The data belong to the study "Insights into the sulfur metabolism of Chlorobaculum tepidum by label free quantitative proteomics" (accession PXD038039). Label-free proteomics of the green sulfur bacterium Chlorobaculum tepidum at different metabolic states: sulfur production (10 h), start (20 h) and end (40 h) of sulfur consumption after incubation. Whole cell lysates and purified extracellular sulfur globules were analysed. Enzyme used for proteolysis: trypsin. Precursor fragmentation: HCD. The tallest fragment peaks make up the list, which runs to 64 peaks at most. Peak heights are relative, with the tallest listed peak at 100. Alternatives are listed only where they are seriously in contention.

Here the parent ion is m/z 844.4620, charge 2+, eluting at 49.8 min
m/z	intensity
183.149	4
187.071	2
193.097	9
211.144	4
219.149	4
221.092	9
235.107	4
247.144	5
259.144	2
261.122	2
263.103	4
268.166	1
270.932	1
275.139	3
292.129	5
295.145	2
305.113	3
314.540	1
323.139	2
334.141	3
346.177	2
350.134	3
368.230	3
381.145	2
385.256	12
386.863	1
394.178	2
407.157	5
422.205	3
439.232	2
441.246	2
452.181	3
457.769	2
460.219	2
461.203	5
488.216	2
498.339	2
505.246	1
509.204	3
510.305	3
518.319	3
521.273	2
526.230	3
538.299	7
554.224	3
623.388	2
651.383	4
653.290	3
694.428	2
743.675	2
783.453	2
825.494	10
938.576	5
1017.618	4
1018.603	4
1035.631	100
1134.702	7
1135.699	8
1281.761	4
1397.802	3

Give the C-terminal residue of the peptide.
R (arginine).

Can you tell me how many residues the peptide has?
It contains 16 residues.

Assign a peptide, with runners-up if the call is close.
GYADFVPLGGNVIPLR
Confidence in the match: high

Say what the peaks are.
| m/z | ion |
|---|---|
| 183.149 | internal PL-CO |
| 187.071 | internal AD |
| 193.097 | a(2) |
| 211.144 | internal PL |
| 219.149 | internal FV-CO |
| 221.092 | b(2) |
| 235.107 | internal YA |
| 247.144 | internal FV |
| 263.103 | internal DF |
| 268.166 | internal PLG |
| 292.129 | b(3) |
| 334.141 | internal ADF |
| 350.134 | internal YAD |
| 368.230 | y(3)-NH3 |
| 385.256 | y(3) |
| 407.157 | b(4) |
| 439.232 | internal PLGGN |
| 498.339 | y(4) |
| 518.319 | y(10)(2+) |
| 526.230 | a(5) |
| 538.299 | internal PLGGNV |
| 554.224 | b(5) |
| 653.290 | b(6) |
| 694.428 | y(6)-NH3 |
| 825.494 | y(8) |
| 938.576 | y(9) |
| 1018.603 | y(10)-NH3 |
| 1035.631 | y(10) |
| 1134.702 | y(11) |
| 1135.699 | y(11) M+1 |
| 1281.761 | y(12) |

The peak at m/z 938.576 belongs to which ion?
m/z 938.576, ion y(9), the last 9 residues (LGGNVIPLR), charge 1+.